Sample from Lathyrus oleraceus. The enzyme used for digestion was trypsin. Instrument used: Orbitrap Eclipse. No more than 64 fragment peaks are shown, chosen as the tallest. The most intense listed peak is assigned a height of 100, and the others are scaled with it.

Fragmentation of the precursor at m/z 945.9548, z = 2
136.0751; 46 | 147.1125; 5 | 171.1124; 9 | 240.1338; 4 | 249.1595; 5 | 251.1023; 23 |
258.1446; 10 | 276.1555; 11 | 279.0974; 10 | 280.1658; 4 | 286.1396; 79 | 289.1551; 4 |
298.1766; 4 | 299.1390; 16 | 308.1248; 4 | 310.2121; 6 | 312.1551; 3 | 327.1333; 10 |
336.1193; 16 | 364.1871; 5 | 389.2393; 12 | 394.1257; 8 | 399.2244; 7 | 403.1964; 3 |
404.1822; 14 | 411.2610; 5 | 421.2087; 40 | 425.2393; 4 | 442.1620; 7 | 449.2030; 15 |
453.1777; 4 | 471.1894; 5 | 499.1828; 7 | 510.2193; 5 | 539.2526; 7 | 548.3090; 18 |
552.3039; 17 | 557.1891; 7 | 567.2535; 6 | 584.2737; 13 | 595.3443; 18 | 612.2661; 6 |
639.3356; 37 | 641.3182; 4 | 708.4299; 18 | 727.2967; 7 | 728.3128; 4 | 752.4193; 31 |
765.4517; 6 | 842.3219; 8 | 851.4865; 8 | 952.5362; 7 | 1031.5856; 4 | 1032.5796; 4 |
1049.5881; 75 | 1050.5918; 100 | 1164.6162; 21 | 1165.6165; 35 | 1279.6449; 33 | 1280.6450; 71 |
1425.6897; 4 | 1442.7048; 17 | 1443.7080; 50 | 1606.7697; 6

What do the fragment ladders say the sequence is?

Precursor (2+) at m/z 945.9548: neutral mass 1889.895 Da.

Reading from the C-terminal end, the y series starts at water plus a proton (19.018):
y1 147.1125: +128.0947 = K
y2 276.1555: +129.0430 = E
y3 389.2393: +113.0838 = L/I
y4 552.3039: +163.0646 = Y
y5 639.3356: +87.0317 = S
y6 752.4193: +113.0837 = L/I
y7 851.4865: +99.0672 = V
y8 952.5362: +101.0497 = T
y9 1049.5881: +97.0519 = P
y10 1164.6162: +115.0281 = D
y11 1279.6449: +115.0287 = D
y12 1442.7048: +163.0599 = Y
Delta mass, final y ion to intact peptide (MH+): 448.20 = a gap of unknown composition

From the N-terminus, the b series, with one proton (1.007) as its origin:
b2 171.1124: +170.1051 = tentatively A + V, or G + L/I, order unknown
b3 286.1396: +115.0272 = D
b4 449.2030: +163.0634 = Y
b5 612.2661: +163.0631 = Y
b6 727.2967: +115.0306 = D
b7 842.3219: +115.0252 = D

Partial sequence: <170.1051>DYYDDPTVLSYLEK. Each L may be isoleucine.

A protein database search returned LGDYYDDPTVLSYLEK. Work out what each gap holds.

LG weighs 170.106, for the gap of 170.1051.
Its calculated mass is 1889.893 Da, and the precursor gives 1889.895.

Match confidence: confident
Ion assignments: 136.0751 is immonium Y; 147.1125 is y1+; 171.1124 is b2+; 251.1023 is internal SY; 258.1446 is a3+; 276.1555 is y2+; 279.0974 is internal DY; 280.1658 is internal PTV-H2O; 286.1396 is b3+; 298.1766 is internal PTV; 299.1390 is internal YY-CO; 327.1333 is internal YY; 336.1193 is internal GDY; 364.1871 is internal LSY; 389.2393 is y3+; 394.1257 is internal YDD; 411.2610 is internal PTVL; 421.2087 is a4+; 442.1620 is internal DYY; 449.2030 is b4+; 499.1828 is internal GDYY; 552.3039 is y4+; 557.1891 is internal DYYD; 584.2737 is a5+; 612.2661 is b5+; 639.3356 is y5+; 727.2967 is b6+; 752.4193 is y6+; 842.3219 is b7+; 851.4865 is y7+; 952.5362 is y8+; 1031.5856 is y9-H2O+; 1049.5881 is y9+; 1164.6162 is y10+; 1279.6449 is y11+; 1425.6897 is y12-NH3+; 1442.7048 is y12+